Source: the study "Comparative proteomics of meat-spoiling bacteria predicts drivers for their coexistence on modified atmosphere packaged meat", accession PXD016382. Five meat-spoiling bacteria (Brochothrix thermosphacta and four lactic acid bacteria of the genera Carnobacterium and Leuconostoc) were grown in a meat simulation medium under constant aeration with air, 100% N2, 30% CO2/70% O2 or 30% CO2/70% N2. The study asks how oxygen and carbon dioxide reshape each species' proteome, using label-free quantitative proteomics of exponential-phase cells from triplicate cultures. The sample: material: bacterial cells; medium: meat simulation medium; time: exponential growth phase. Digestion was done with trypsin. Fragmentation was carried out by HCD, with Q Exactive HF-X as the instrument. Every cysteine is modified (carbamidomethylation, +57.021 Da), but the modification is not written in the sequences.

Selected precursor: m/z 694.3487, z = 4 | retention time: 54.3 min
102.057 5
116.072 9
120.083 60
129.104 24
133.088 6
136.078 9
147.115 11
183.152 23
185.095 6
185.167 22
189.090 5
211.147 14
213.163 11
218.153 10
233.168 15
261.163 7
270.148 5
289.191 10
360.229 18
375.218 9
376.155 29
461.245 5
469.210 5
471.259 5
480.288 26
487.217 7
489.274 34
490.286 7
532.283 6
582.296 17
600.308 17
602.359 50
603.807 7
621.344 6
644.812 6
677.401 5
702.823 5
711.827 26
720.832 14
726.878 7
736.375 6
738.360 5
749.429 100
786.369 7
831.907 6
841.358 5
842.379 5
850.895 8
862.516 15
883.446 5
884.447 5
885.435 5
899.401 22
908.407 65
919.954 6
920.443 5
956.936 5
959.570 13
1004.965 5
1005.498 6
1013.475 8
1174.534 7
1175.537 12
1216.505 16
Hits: {"EDGGKLPEFDHNTPYDPLFIEAAAK": "99%"}
Molecular formula: C126H184N30O41
Mass error: +15.2 ppm
Bond coverage: 13 of 24
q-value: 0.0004
Species: Carnobacterium maltaromaticum
Order taken from the database: E1-K5, P7-T13, P14-Y15
Assignments: 147.115 = y(1) +K; 218.153 = y(2) +A; 289.191 = y(3) +A; 360.229 = y(4) +A; 489.274 = y(5) +E; 602.359 = y(6) +I; 749.429 = y(7) +F; 375.218 = y(7)^2; 862.516 = y(8) +L; 959.570 = y(9) +P; 480.288 = y(9)^2; 487.217 = b(5); 600.308 = b(6) +L; 720.832 = b(13)^2; 850.895 = b(15)^2 +PY; 908.407 = b(16)^2 +D; 956.936 = b(17)^2 +P; 1013.475 = b(18)^2 +L; 129.104 = y(1)-H2O; 471.259 = y(5)-H2O; 469.210 = b(5)-H2O; 582.296 = b(6)-H2O; 711.827 = b(13)-H2O^2; 842.379 = b(15)-NH3^2; 899.401 = b(16)-H2O^2; 1004.965 = b(18)-NH3^2; 102.057 = a(1); 183.152 = internal-LP-CO; 211.147 = internal-LP; 233.168 = internal-LF-CO; 261.163 = internal-LF; 376.155 = internal-PYD; 461.245 = internal-FIEA; 120.083 = imm(F); 136.078 = imm(Y)
Further peaks fit a co-eluting peptide: VLGSM[+15.9949]FDGIEFR, 2+, precursor 693.85. Ions: 213.163 = b(2); 621.344 = y(5); 736.375 = y(6); 883.446 = y(7); 1174.534 = y(10)